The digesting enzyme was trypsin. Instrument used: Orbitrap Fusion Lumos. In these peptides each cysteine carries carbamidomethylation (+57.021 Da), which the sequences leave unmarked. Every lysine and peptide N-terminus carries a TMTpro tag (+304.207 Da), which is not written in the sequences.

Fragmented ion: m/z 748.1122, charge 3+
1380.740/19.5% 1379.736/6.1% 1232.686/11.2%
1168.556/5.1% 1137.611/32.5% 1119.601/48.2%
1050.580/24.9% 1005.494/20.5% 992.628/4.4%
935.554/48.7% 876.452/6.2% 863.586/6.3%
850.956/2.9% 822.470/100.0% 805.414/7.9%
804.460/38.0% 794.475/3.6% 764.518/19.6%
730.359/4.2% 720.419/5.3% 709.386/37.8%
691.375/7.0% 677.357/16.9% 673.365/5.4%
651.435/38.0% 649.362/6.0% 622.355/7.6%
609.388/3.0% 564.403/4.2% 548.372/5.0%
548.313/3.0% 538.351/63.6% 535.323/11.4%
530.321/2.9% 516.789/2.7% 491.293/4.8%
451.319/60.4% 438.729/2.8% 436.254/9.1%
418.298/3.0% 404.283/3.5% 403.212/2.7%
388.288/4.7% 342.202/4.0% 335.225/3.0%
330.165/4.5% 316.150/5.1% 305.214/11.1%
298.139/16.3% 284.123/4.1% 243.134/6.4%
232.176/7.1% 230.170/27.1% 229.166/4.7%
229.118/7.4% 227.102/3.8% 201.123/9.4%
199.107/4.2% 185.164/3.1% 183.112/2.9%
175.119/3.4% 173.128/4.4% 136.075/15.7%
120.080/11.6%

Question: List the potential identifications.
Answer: MVSSIIDSLEVILSK
Probability: 99%

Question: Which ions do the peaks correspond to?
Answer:
451.319  y1
538.351  y2
651.435  y3
764.518  y4
863.586  y5
992.628  y6
436.254  b1
535.323  b2
622.355  b3
709.386  b4
822.470  b5
935.554  b6
1050.580  b7
1137.611  b8
1379.736  b10
691.375  b4-H2O
804.460  b5-H2O
1119.601  b8-H2O
1232.686  b9-H2O
794.475  a5
173.128  int. SI-CO
183.112  int. SI-H2O
201.123  int. SI
229.118  int. ID
243.134  int. LE
298.139  int. IDS-H2O
316.150  int. IDS
330.165  int. SLE
342.202  int. IID
305.214  cleaved tag

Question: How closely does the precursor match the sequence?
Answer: The calculated m/z comes out at 748.1123, for an error of -0.1 ppm.

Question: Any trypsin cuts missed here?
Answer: Count: 0.

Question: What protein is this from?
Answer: Telomere-associated protein RIF1 (Rif1, Q6PR54), residues 136 to 150.